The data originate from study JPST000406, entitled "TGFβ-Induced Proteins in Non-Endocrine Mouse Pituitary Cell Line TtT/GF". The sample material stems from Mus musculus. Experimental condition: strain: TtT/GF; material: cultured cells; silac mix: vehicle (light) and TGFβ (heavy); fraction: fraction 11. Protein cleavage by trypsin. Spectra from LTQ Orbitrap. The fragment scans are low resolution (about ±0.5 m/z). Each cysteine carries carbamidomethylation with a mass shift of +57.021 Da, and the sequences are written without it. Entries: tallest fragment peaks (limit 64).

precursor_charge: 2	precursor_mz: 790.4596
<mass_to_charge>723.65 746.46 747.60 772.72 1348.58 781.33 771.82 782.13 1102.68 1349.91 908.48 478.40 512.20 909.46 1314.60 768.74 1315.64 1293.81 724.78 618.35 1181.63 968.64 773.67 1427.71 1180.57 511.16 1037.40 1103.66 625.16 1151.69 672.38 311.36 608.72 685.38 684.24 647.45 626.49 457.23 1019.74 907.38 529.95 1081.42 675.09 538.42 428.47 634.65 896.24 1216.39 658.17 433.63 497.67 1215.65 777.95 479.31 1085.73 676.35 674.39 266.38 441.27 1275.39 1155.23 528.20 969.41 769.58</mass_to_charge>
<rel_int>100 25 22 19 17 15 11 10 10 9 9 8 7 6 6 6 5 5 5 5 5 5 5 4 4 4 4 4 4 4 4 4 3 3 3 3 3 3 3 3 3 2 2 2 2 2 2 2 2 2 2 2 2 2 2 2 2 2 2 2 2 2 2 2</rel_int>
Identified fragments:
m/z 478.40: y4
m/z 908.48: y8
m/z 1037.40: y9
m/z 626.49: y11^2+
m/z 1348.58: y12
m/z 675.09: y12^2+
m/z 723.65: y13^2+
m/z 672.38: b6
m/z 1102.68: b10
m/z 1215.65: b11
m/z 1314.60: b12
m/z 311.36: b3-H2O
m/z 781.33: precursor-H2O^2+
m/z 479.31: y4 iso1
m/z 909.46: y8 iso1
m/z 1103.66: b10 iso1
m/z 1315.64: b12 iso1
Interpretation: K(+6)PPTLEPSMDIVLK(+6), 0.99
Elemental formula: C59[13C]12H122N16O21S; Calculated monoisotopic mass: 1578.9094 Da; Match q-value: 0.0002; Protein: Ribosome-binding protein 1 (Rrbp1, Q99PL5); Residues: 1299-1312; Taxon: Mus musculus; Residues whose order the peaks leave open: T4-L5, P7-D10, L13-K14